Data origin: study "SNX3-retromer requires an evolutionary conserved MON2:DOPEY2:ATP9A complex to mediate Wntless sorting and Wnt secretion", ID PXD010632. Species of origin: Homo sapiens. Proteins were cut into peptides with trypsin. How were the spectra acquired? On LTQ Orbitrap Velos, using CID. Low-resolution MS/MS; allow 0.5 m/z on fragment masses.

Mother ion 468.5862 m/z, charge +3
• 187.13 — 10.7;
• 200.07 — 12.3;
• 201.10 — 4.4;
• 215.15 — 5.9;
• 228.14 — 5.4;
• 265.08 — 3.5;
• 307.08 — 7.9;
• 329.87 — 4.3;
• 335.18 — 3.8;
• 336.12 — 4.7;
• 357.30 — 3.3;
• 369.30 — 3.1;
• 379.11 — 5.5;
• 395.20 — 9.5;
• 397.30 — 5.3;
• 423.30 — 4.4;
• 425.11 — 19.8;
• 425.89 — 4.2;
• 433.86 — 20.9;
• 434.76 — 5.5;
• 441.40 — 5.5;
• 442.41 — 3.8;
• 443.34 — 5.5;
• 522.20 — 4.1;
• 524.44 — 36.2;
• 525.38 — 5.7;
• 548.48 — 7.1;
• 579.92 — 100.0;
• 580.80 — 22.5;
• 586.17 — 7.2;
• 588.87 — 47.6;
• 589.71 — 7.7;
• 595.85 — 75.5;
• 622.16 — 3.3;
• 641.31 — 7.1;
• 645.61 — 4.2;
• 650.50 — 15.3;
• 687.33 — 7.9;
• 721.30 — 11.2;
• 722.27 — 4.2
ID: NIEPTHAPFIEK[Label:13C(6)15N(2)] (high)
Modified residues: a heavy SILAC label on K12 | Formula: C58[13C]6H98N14[15N]2O19 | Calculated monoisotopic mass: 1402.7336 Da | Precursor error: +2.2 ppm | Share of listed intensity explained: 41% | Cleavages seen: 4 of 11 | Protein: Microtubule-actin cross-linking factor 1, isoforms 6/7 (MACF1, O94854) | Species: Homo sapiens
Marked peaks: a2 at 200.07 | b2 at 228.14 | y3 at 397.30 | y9(2+) at 524.44 | y10-H2O(2+) at 579.92 | y10(2+) at 588.87 | y5 at 641.31